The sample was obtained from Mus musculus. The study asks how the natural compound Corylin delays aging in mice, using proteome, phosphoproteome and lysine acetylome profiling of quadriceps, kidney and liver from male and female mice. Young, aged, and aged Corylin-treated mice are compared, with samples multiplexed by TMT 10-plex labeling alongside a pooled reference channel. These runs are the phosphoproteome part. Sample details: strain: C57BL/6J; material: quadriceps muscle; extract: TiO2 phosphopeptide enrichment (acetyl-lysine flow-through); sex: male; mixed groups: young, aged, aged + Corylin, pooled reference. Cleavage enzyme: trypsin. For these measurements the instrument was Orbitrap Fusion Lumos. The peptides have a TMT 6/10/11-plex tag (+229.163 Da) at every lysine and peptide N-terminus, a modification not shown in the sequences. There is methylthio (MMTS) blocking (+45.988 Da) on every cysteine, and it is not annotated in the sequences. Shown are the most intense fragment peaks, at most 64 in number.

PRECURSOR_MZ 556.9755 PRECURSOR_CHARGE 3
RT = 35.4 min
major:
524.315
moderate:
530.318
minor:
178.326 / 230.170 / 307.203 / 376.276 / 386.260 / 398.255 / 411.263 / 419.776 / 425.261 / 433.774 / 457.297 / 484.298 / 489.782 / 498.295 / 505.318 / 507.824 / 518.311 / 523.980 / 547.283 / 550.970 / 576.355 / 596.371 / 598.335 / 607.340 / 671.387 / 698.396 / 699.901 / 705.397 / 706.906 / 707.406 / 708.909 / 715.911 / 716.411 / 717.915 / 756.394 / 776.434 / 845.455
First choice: GVARLS(+79.97)AEAEK, probability 0.99
Mods: phosphorylation on S6
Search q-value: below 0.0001
Source protein: Plectin (Plec, Q9QXS1)
Residues: 1184-1194
Precursor neutral mass: 1667.905 Da
Order taken from the database: G1-V2, L5-S6
Peak labels: 524.32 (precursor-98^3+); 398.26 (b6-98^2+); 230.17 (tag ion); 576.36 (y3); 307.20 (b4^2+); 376.28 (y1); 776.43 (y5); 505.32 (y2); 705.40 (y4); 498.30 (b8-98^2+); 433.77 (b7-98^2+); 845.46 (y6-98); 596.37 (b4-17); 386.26 (b2); 598.34 (b10-98^2+); 457.30 (b3); 547.28 (b8^2+); 550.97 (precursor-18^3+)